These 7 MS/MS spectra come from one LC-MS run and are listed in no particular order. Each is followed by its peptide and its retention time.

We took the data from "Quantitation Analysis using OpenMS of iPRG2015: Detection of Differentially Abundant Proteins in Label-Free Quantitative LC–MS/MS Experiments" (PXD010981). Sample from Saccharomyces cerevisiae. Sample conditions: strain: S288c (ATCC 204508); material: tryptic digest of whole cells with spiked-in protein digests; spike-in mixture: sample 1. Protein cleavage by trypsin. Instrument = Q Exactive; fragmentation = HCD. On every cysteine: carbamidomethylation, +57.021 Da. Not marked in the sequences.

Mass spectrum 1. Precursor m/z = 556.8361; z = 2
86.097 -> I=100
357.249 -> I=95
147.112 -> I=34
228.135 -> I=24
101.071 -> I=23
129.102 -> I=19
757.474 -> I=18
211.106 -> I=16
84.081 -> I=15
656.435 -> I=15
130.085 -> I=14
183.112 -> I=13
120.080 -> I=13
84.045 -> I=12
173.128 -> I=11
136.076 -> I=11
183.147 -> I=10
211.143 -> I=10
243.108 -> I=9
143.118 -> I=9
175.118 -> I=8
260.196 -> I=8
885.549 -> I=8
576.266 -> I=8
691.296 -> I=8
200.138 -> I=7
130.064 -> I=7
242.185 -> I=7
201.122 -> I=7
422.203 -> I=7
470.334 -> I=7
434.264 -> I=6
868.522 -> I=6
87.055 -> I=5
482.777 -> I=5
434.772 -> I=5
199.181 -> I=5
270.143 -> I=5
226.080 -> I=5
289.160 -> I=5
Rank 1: LNQTVSIPLK (99%)
Fragment ions: 147.112 y1 | 260.196 y2 | 357.249 y3 | 470.334 y4 | 656.435 y6 | 757.474 y7 | 885.549 y8 | 228.135 b2 | 129.102 y1-18 | 130.085 y1-17 | 242.185 y2-18 | 868.522 y8-17 | 434.264 y8-18(2+) | 211.106 b2-17 | 200.138 a2 | 173.128 int. TV-28 | 183.112 int. TV-18 | 183.147 int. IP-28 | 201.122 int. TV | 211.143 int. IP | 243.108 int. NQ | 84.045 immonium Q-17 | 84.081 immonium K-17 | 86.097 immonium L/I | 87.055 immonium N | 101.071 immonium Q
RT (min): 63.0

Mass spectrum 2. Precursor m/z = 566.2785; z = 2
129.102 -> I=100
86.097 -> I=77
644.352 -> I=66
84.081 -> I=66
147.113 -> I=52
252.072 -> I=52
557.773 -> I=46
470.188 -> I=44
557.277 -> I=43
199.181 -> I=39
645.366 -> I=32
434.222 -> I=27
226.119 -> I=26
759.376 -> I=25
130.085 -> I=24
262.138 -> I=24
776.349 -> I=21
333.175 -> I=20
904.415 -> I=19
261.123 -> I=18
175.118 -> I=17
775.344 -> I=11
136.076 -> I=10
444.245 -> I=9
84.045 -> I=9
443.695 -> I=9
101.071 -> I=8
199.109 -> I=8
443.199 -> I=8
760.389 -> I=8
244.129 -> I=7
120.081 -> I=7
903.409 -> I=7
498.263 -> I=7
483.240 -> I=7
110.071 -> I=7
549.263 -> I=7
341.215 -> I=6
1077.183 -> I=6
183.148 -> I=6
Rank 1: EDKDPLTADK (99%)
Fragment ions: 147.113 y1 | 262.138 y2 | 333.175 y3 | 434.222 y4 | 644.352 y6 | 759.376 y7 | 444.245 y8(2+) | 129.102 y1-18 | 130.085 y1-17 | 244.129 y2-18 | 470.188 b4-18 | 557.277 parent-18(2+) | 557.773 parent-17(2+) | 84.045 immonium E-18 | 84.081 immonium K-17 | 86.097 immonium L/I
RT (min): 26.3

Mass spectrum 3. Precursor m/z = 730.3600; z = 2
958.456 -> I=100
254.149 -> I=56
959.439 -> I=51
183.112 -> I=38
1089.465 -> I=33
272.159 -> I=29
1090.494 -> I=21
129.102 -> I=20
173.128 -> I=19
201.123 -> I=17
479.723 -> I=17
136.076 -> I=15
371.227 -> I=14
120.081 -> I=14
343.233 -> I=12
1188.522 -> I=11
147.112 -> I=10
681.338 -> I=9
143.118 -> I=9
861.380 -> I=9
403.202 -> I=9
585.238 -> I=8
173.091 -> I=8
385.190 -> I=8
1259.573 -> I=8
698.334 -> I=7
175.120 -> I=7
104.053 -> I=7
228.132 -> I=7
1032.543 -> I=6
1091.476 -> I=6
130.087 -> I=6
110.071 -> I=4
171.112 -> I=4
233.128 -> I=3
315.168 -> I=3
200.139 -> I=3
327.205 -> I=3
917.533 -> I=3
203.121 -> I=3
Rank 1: VTAVMPYLCYSR (90%)
Fragment ions: 175.120 y1 | 585.238 y4 | 698.334 y5 | 861.380 y6 | 958.456 y7 | 479.723 y7(2+) | 1089.465 y8 | 1259.573 y10 | 201.123 b2 | 272.159 b3 | 371.227 b4 | 183.112 b2-18 | 254.149 b3-18 | 173.128 a2 | 343.233 a4 | 143.118 int. AV-28 | 171.112 int. AV | 173.091 int. TA | 104.053 immonium M | 136.076 immonium Y
RT (min): 76.1

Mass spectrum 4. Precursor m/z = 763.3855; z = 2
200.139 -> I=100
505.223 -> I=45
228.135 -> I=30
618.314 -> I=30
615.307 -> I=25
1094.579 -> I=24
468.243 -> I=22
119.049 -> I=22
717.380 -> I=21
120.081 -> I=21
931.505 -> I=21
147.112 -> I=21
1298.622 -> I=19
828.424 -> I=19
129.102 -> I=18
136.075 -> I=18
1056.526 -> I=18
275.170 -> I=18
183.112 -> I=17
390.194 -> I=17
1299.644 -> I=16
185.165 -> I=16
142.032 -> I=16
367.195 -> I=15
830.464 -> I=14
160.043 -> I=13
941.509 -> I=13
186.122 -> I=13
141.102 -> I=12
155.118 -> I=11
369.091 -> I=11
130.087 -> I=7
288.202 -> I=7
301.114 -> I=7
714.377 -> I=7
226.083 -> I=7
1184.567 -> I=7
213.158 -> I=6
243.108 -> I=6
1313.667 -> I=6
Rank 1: NINQDLNVFTGYK (99%)
Fragment ions: 147.112 y1 | 367.195 y3 | 468.243 y4 | 615.307 y5 | 714.377 y6 | 828.424 y7 | 941.509 y8 | 1056.526 y9 | 1184.567 y10 | 1298.622 y11 | 228.135 b2 | 129.102 y1-18 | 130.087 y1-17 | 200.139 a2 | 243.108 int. NQ | 120.081 immonium F | 136.075 immonium Y
RT (min): 77.9

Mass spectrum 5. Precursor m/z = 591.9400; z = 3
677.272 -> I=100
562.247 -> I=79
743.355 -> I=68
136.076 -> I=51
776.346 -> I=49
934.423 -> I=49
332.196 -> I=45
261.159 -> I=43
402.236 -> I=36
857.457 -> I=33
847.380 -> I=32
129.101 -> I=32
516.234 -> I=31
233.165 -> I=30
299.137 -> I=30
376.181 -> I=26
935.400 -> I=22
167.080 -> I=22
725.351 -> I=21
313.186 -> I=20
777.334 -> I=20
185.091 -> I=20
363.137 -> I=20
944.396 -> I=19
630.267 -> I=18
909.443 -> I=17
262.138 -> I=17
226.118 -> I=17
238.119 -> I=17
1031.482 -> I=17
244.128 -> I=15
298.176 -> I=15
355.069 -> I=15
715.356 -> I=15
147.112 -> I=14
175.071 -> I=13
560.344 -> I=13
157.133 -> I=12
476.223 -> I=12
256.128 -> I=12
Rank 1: DSDKPSLPSAVDGENDK (99%)
Fragment ions: 147.112 y1 | 262.138 y2 | 376.181 y3 | 562.247 y5 | 677.272 y6 | 776.346 y7 | 847.380 y8 | 934.423 y9 | 516.234 y10(2+) | 630.267 b6 | 743.355 b7 | 129.101 y1-18 | 244.128 y2-18 | 725.351 b7-18 | 909.443 b9-18 | 175.071 a2 | 715.356 a7 | 167.080 int. PS-18 | 185.091 int. PS | 238.119 int. PSA-18 | 256.128 int. PSA | 298.176 int. PSL | 313.186 int. KPS
RT (min): 46.4

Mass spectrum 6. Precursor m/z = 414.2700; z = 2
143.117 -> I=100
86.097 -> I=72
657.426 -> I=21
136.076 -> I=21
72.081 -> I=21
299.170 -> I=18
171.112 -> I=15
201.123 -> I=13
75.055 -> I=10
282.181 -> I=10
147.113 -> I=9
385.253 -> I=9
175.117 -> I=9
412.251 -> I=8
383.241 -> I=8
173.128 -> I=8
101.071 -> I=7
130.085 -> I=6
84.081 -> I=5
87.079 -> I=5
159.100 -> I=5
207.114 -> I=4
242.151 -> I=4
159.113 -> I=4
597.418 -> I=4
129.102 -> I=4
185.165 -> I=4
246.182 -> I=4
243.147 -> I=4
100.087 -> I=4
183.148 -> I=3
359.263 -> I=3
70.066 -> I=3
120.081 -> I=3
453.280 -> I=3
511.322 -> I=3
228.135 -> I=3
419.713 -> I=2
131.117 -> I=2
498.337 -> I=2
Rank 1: GIGLQLVK (98%)
Fragment ions: 147.113 y1 | 246.182 y2 | 359.263 y3 | 657.426 y6 | 171.112 b2 | 228.135 b3 | 129.102 y1-18 | 130.085 y1-17 | 143.117 a2 | 242.151 int. LQ | 299.170 int. GLQ | 412.251 int. IGLQ | 72.081 immonium V | 84.081 immonium K-17 | 86.097 immonium L/I | 101.071 immonium Q
RT (min): 65.8

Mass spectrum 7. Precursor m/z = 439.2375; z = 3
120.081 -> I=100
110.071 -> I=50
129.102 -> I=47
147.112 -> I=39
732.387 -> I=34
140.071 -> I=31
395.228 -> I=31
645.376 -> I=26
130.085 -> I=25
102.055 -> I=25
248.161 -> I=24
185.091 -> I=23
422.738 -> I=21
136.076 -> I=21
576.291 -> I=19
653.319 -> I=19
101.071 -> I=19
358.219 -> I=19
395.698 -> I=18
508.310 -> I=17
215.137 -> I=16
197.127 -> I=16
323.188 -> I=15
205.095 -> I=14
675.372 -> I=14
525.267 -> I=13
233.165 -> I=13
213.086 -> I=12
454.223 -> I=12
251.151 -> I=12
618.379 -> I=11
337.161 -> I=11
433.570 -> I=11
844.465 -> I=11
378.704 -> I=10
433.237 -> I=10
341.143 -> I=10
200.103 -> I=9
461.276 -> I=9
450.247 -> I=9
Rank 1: QTEIAQHIFTK (99%)
Fragment ions: 147.112 y1 | 248.161 y2 | 395.228 y3 | 508.310 y4 | 645.376 y5 | 323.188 y5(2+) | 844.465 y7 | 422.738 y7(2+) | 129.102 y1-18 | 130.085 y1-17 | 378.704 y6-17(2+) | 213.086 b2-17 | 341.143 b3-18 | 454.223 b4-18 | 525.267 b5-18 | 653.319 b6-18 | 395.698 b7-18(2+) | 576.291 b10-18(2+) | 101.071 a1 | 433.237 parent-18(3+) | 200.103 int. AQ | 251.151 int. HI | 337.161 int. AQH | 450.247 int. IAQH | 102.055 immonium E | 110.071 immonium H | 120.081 immonium F | 433.570 parent-18(3+) M+1
RT (min): 51.4